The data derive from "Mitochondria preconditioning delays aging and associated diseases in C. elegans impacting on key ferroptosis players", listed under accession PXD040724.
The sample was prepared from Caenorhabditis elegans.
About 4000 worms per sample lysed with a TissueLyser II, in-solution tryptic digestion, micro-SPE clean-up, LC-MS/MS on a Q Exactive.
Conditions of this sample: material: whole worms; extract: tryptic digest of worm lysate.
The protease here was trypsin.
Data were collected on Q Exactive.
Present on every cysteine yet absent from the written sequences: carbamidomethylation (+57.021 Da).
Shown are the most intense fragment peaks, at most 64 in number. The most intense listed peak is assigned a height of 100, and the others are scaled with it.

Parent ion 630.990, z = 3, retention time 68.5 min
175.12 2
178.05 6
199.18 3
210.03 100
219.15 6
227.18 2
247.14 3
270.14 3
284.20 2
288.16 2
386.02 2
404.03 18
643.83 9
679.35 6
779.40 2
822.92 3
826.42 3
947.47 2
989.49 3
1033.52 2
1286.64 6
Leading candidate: VFSSIAPSIYGHDDVKR
Est. probability: 90%
Modified residues: none
Calculated mass: 1889.9636 Da
Bond coverage: 7 of 16
Organism: Caenorhabditis elegans
Order not shown by the fragments: V1-F2, S4-I5, P7-I9, G11-K16
Identified fragments:
175.12,y1
219.15,a2
247.14,b2
270.14,int(SSI-H2O)
288.16,int(SSI)
643.83,y11 2+
679.35,y12 2+
779.40,y14 2+
822.92,y15 2+
826.42,y7
989.49,y8
1286.64,y11